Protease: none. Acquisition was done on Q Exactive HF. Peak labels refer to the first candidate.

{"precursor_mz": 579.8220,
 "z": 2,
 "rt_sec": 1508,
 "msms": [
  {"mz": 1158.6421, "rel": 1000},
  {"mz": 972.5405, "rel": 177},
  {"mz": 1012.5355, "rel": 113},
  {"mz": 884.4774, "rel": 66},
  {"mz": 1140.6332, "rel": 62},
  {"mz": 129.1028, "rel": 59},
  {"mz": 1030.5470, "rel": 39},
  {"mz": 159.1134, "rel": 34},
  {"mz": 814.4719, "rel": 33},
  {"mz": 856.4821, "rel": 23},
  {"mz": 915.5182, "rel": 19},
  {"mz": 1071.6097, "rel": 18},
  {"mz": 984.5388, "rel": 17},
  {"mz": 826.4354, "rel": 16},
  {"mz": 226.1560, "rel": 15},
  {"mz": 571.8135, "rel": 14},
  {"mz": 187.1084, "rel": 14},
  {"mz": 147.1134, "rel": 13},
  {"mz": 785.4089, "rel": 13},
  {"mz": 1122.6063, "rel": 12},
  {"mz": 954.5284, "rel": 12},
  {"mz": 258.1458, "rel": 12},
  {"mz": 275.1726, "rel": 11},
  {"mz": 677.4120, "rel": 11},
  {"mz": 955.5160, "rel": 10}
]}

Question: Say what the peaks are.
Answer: y(1)-H2O = 129.1028, y(1) = 147.1134, a(2) = 159.1134, b(2) = 187.1084, y(2)-NH3 = 258.1458, y(2) = 275.1726, y(5) = 677.4120, b(7) = 785.4089, y(6) = 814.4719, a(8) = 856.4821, b(8) = 884.4774, y(7) = 915.5182, y(8)-H2O = 954.5284, y(8)-NH3 = 955.5160, y(8) = 972.5405, a(9) = 984.5388, b(9) = 1012.5355, y(9) = 1071.6097, parent = 1158.6421

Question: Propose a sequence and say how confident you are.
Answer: SVGTHRFVQK
Estimated probability: 0.99

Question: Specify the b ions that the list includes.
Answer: b2, b7, b8 and b9.